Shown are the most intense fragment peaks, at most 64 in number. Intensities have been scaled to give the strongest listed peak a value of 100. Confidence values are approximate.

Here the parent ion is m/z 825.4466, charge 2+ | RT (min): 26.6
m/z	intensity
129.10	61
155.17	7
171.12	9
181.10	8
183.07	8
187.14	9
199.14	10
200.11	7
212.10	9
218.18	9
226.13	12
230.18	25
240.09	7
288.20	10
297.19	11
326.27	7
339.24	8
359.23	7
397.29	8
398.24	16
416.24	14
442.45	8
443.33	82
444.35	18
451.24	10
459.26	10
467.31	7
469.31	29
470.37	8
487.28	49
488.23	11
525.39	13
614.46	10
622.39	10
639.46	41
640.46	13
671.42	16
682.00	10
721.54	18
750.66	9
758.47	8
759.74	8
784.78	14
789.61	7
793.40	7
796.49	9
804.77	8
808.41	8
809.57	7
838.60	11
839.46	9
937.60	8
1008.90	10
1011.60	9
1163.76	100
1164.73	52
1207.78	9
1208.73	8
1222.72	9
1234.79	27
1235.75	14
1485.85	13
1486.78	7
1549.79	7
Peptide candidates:
- DATKAPEVAQPVPQAK [99%]
Precursor mass error: +0.1 ppm | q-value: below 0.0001 | From protein: Alpha-galactosidase (TGME49_254880, S8FD94) | Taxon: Toxoplasma gondii | Observed mass: 1648.879 Da
Matched peaks: 218.18 y2 | 443.33 y4 | 639.46 y6 | 838.60 y8 | 937.60 y9 | 1163.76 y11 | 1234.79 y12 | 682.00 y13++ | 187.14 b2 | 288.20 b3 | 416.24 b4 | 487.28 b5 | 442.45 b9++ | 1011.60 b10 | 1207.78 b12 | 129.10 y1-H2O | 525.39 y5-NH3 | 622.39 y6-NH3 | 398.24 b4-H2O | 469.31 b5-H2O | 1485.85 b15-H2O | 459.26 a5 | 444.35 y4 isotope | 488.23 b5 isotope | 640.46 y6 isotope | 1164.73 y11 isotope | 1208.73 b12 isotope | 1235.75 y12 isotope

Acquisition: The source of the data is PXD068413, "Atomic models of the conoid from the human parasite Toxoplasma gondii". The origin of the sample is Toxoplasma gondii. Isolated conoid preparation run on 12% Bis-Tris SDS-PAGE, lanes cut into three sections and pooled, in-gel trypsin digestion; 2 h gradient on C18 CSH nanocolumn, Orbitrap Eclipse OT-IT-HCD. Protein digestion was performed with trypsin. Tandem mass spectra were obtained on Orbitrap Eclipse. Expect fragment mass errors of up to 0.5 m/z.